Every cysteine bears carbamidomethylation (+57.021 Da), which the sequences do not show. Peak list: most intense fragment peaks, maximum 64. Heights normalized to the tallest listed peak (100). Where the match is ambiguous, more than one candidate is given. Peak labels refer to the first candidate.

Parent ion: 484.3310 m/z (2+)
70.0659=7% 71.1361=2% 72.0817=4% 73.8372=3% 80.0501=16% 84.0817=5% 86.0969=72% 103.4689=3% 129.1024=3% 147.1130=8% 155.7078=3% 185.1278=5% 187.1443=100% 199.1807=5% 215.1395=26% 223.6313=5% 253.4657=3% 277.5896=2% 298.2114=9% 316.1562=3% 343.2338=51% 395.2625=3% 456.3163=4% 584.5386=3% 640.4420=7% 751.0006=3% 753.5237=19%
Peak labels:
147.1130  y1
343.2338  y3
456.3163  y4
640.4420  y6
753.5237  y7
215.1395  b2
129.1024  y1-H2O
187.1443  a2
185.1278  internal IA
298.2114  internal IIA
395.2625  internal AIIP
70.0659  P immonium
72.0817  V immonium
84.0817  K-NH3 immonium
86.0969  L/I immonium
Assignment: TIIAIIPVK
How sure: secure
Modifications: none | Calculated mass: 966.6478 Da | Precursor mass error: -0.3 ppm | Matched intensity: 86% | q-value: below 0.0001

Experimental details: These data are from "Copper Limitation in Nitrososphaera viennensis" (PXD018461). Organism: Nitrososphaera viennensis EN76. Recorded for this sample: strain: EN76; material: cells; treatment: copper limitation (TETA chelator); time: 13 days; extract: TRIzol protein extract. Digestion protease: trypsin. Acquisition was done on Q Exactive Plus. Charge deconvolution was applied to those fragments whose charge was readable.